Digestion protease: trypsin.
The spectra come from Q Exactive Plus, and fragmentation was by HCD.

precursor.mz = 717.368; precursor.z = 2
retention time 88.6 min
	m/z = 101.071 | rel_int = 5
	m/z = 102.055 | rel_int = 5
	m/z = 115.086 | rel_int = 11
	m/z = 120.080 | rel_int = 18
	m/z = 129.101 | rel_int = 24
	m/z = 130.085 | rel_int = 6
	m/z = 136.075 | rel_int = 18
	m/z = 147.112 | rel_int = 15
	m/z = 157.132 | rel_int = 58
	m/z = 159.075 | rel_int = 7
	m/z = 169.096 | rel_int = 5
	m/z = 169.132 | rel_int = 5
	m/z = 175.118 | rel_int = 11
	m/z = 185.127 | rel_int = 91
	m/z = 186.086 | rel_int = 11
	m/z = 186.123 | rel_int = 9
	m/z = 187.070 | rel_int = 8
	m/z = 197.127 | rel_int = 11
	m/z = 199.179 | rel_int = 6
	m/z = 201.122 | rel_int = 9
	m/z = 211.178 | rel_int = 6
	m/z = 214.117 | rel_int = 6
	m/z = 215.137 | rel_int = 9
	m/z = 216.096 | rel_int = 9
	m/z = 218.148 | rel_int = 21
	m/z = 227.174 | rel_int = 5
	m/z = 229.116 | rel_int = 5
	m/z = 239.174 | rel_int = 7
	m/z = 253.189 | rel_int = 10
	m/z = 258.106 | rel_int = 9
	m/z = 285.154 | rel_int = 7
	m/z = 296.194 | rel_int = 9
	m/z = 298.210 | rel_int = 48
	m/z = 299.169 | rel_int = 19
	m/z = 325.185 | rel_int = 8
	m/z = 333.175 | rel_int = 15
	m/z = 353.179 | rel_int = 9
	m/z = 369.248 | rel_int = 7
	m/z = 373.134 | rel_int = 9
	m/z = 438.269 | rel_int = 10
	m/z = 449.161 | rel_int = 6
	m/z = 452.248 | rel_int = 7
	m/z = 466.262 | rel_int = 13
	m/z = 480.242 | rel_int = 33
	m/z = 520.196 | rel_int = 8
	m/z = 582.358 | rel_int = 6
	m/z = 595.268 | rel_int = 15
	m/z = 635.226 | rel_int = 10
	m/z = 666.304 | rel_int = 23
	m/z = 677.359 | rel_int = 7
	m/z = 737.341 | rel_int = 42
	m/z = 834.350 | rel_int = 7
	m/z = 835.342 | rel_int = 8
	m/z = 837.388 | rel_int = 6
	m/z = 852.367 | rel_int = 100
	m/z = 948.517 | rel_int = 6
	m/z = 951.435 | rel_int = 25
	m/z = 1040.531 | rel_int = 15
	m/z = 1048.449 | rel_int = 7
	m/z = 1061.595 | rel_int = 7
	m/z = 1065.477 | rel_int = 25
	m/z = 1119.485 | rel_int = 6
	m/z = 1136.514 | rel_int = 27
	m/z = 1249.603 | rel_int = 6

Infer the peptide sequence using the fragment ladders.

In neutral form, the 2+ precursor at m/z 717.368 has a mass of 1432.721 Da.

y series read C-terminus first; origin at water plus a proton (19.018):
y1 147.112: +128.094 = K
y2 218.148: +71.036 = A
y3 333.175: +115.027 = D
y4 480.242: +147.067 = F
y5 595.268: +115.026 = D
y6 666.304: +71.036 = A
y7 737.341: +71.037 = A
y8 852.367: +115.026 = possibly D
y9 951.435: +99.068 = V
y10 1065.477: +114.042 = N
y11 1136.514: +71.037 = A
y12 1249.603: +113.089 = L/I
Intact peptide (MH+) less the final y ion: 184.13 = tentatively A + L/I, order unknown

b ions: N-terminus first, starting mass one proton (1.007):
b2 185.127: +184.120 = tentatively A + L/I, order unknown
b3 298.210: +113.083 = L/I
b4 369.248: +71.038 = A
b6 582.358: +213.110 = tentatively G + R, or N + V, order unknown

Partial sequence: [184.120 Da]LANV[115.026 Da]AADFDAK. Any L could be I.

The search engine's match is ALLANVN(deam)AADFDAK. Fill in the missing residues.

184.120: AL, 184.121 by calculation
115.026: N(deam), 115.027 by calculation
Calculated mass 1432.720 Da; observed 1432.721 Da.

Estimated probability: 0.99
Matched peaks:
  120.080 imm(F)
  129.101 y1-H2O+
  130.085 y1-NH3+
  147.112 y1+
  157.132 a2+
  159.075 N(deam)A-CO internal
  185.127 b2+
  186.086 AN internal
  186.123 NV-CO internal
  187.070 N(deam)A internal
  199.179 LL-CO internal
  201.122 y2-NH3+
  214.117 NV internal
  218.148 y2+
  227.174 LL internal
  258.106 N(deam)AA internal
  285.154 ANV internal
  298.210 b3+
  299.169 LAN internal
  333.175 y3+
  369.248 b4+
  373.134 N(deam)AAD internal
  449.161 ADFD internal
  466.262 b5-NH3+
  480.242 y4+
  582.358 b6+
  595.268 y5+
  666.304 y6+
  737.341 y7+
  834.350 y8-H2O+
  835.342 y8-NH3+
  852.367 y8+
  951.435 y9+
  1048.449 y10-NH3+
  1065.477 y10+
  1119.485 y11-NH3+
  1136.514 y11+
  1249.603 y12+